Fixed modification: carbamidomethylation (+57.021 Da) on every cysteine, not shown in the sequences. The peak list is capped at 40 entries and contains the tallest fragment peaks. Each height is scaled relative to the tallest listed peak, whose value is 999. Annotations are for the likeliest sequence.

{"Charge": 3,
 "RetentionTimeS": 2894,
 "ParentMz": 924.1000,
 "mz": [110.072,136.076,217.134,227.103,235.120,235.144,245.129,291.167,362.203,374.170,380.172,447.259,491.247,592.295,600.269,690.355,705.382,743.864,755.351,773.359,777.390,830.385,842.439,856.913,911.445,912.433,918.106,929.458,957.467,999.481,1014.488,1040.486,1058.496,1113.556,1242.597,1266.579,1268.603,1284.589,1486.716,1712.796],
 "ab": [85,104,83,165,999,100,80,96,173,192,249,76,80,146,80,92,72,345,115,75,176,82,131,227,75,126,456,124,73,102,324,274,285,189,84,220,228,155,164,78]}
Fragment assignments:
- y3 +SGK, 291.167
- y4 +A, 362.203
- y5 +E, 491.247
- y6 +T, 592.295
- y7 +L, 705.382
- y8 +H, 842.439
- y9 +D, 957.467
- y10 +G, 1014.488
- y11 +V, 1113.556
- y12 +E, 1242.597
- y14 +PF, 1486.716
- y14++, 743.864
- y16++ +PE, 856.913
- y19++ +GVE, 999.481
- y23++, 1268.603
- b2 +HP, 235.120
- b6, 773.359
- b7 +G, 830.385
- b8 +V, 929.458
- b9 +E, 1058.496
- b11 +PE, 1284.589
- y17-H2O++, 912.433
- b3-H2O, 380.172
- b6-H2O, 755.351
- b8-H2O, 911.445
- b9-H2O, 1040.486
- b11-H2O, 1266.579
- precursor-H2O+++, 918.106
- int. PF-CO, 217.134
- int. EP, 227.103
- int. PF, 245.129
- int. EPF, 374.170
- int. PEPFE, 600.269
- imm(H), 110.072
- imm(Y), 136.076
Best match: HPYLFDGVEPEPFEVGDHLTEASGK (90%)
Modified residues: none
Monoisotopic mass: 2769.2922 Da
Explained intensity: 93%
Backbone bonds with an ion: 16 of 24
Source protein: Chromodomain-helicase-DNA-binding protein 1-like (CHD1L, Q86WJ1)
Measured neutral mass: 2769.278 Da

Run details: organism=Homo sapiens. Fragmentation type: HCD.